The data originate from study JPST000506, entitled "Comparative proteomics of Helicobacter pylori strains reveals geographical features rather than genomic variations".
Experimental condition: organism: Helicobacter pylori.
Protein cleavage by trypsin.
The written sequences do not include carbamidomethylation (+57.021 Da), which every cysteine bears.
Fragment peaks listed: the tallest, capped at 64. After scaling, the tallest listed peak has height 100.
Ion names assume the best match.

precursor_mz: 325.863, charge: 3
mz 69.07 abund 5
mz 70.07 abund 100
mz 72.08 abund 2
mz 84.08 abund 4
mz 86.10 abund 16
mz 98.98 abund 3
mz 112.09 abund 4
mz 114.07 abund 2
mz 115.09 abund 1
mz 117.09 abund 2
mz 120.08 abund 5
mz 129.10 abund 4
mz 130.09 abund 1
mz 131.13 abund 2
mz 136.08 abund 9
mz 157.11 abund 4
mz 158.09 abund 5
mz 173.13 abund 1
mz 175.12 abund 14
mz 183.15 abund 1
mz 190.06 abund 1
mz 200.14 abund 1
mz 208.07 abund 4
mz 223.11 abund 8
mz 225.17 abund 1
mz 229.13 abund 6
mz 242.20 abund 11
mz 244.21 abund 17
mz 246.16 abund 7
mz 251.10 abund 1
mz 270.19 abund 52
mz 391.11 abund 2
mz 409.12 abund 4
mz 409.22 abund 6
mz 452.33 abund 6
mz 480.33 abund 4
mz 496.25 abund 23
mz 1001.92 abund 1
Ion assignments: 175.12 (y1); 246.16 (y2); 409.22 (y3); 496.25 (y4); 270.19 (b2); 480.33 (b4); 157.11 (y1-H2O); 158.09 (y1-NH3); 229.13 (y2-NH3); 242.20 (a2); 452.33 (a4); 223.11 (internal SY-CO); 251.10 (internal SY); 70.07 (imm. P); 86.10 (imm. L/I); 112.09 (imm. R-NH3); 136.08 (imm. Y)
Best match: RIPISYAR (high)
PTMs: none
Share of listed intensity explained: 81%
Residues the ladder does not order: R1-I2, P3-I4